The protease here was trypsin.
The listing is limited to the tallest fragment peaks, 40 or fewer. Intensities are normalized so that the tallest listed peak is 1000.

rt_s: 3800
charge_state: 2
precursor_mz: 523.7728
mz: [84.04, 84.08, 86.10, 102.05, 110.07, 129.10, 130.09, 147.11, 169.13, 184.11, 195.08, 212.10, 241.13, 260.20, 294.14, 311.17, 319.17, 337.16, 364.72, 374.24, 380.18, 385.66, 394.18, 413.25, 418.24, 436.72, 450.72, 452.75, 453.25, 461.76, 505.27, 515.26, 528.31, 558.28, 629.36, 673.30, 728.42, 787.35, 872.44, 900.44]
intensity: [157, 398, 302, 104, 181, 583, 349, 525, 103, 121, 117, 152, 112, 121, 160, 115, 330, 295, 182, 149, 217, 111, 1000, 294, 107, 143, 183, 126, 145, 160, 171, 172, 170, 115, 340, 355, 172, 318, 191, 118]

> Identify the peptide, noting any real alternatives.
TRYHDNLK
Confidence: highly likely, 95%

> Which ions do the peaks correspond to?
b6++ at 394.18; y1-H2O at 129.10; y1 at 147.11; Imm-K-NH3 at 84.08; b5 at 673.30; y1-NH3 at 130.09; b6 at 787.35; Imm-L/I at 86.10; b5++ at 337.16; a7 at 872.44; b7++ at 450.72; Imm-H at 110.07; parent-NH3++ at 515.26; y3 at 374.24; y2 at 260.20; b7 at 900.44; b4 at 558.28; b2-NH3 at 241.13; b6-NH3++ at 385.66